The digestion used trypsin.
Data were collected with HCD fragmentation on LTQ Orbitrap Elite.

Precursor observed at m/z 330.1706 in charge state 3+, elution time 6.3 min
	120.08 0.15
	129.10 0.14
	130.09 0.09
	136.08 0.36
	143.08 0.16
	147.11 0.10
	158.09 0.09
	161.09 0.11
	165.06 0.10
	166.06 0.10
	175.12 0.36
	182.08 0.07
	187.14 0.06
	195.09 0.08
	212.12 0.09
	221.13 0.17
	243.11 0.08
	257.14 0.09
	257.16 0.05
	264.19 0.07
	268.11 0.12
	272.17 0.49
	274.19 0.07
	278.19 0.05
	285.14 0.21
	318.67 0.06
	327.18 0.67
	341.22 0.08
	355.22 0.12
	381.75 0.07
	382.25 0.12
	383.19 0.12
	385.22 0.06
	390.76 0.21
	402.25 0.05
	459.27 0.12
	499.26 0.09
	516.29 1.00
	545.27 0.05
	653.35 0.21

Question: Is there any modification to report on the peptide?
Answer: No, none.

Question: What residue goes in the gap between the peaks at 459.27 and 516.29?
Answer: Delta = 57.02; match: glycine (G) (residue mass 57.02).

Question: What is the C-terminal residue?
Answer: Arginine, R.

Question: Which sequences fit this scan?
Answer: STFHGGQVR [firm]

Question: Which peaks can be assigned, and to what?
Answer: 175.12 -> y1 +R, 274.19 -> y2 +V, 402.25 -> y3 +Q, 459.27 -> y4 +G, 516.29 -> y5 +G, 653.35 -> y6 +H, 327.18 -> y6(2+), 158.09 -> y1-NH3, 257.16 -> y2-NH3, 385.22 -> y3-NH3, 499.26 -> y5-NH3, 318.67 -> y6-NH3(2+), 161.09 -> a2, 195.09 -> internal HG, 243.11 -> internal GGQ, 257.14 -> internal FH-CO, 285.14 -> internal FH, 120.08 -> immonium F

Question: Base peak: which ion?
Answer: The peak at m/z 516.29 is the ion y5, which here means the last 5 residues (GGQVR), charge 1+.

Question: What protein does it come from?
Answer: MAP/microtubule affinity-regulating kinase 4 (MARK4, Q96L34), residues 567 to 575.

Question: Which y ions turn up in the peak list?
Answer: y1, y2, y3, y4, y5 and y6.